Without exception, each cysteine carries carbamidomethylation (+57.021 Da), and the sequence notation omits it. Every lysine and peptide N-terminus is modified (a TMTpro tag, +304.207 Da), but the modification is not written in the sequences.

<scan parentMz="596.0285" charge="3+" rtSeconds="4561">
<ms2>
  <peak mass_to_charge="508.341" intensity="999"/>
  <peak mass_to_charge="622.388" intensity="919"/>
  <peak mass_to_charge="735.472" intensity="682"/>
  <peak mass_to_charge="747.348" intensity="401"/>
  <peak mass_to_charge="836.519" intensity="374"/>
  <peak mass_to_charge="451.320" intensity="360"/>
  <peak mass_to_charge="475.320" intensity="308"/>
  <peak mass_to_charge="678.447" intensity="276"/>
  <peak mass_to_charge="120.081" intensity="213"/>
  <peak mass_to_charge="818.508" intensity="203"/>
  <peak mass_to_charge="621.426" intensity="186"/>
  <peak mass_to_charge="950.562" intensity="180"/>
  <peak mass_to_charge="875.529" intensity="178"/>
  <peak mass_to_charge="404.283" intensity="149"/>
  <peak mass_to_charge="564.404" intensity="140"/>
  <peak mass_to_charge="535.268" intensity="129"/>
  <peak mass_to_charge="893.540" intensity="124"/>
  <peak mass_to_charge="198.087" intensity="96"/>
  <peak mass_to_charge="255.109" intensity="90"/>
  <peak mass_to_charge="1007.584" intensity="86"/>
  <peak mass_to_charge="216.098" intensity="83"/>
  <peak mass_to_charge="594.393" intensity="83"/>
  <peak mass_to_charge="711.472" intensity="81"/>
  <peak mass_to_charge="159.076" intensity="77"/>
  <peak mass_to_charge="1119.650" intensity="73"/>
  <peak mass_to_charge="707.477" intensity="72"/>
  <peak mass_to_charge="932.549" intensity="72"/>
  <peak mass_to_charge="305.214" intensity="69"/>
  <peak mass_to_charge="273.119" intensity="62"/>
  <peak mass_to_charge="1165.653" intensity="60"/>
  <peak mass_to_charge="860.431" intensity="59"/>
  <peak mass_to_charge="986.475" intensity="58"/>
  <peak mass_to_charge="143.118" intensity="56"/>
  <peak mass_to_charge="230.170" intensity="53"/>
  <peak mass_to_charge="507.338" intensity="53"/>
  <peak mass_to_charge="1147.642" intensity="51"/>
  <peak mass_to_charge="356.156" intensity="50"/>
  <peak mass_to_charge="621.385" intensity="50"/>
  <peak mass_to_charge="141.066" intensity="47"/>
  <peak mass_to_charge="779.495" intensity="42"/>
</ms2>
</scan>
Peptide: VAFITGGGTGLGK
P(correct): 99%
Chemical formula: C69[13C]14H138N16[15N]4O22 | Monoisotopic mass: 1785.0646 Da | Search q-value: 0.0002 | Taxon: Rattus norvegicus | Precursor neutral mass: 1785.064 Da | Order not fixed by the main ion series: none
Peak labels:
  120.08 imm. F
  141.07 int TG-H2O
  159.08 int TG
  198.09 int TGG-H2O
  216.10 int TGG
  273.12 int TGGG
  305.21 intact tag
  404.28 b1+
  451.32 y1+
  475.32 b2+
  508.34 y2+
  594.39 a3+
  621.43 y3+
  622.39 b3+
  678.45 y4+
  707.48 a4+
  735.47 b4+
  779.50 y5+
  818.51 b5-H2O+
  836.52 b5+
  875.53 b6-H2O+
  893.54 b6+
  932.55 b7-H2O+
  950.56 b7+
  1007.58 b8+
  1147.64 b10-H2O+
  1165.65 b10+

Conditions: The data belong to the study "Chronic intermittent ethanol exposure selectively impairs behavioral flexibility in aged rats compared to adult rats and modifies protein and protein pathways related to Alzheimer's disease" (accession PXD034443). Sample species: Rattus norvegicus. For digestion, trypsin was used. Measurements were performed with Q Exactive HF as the instrument.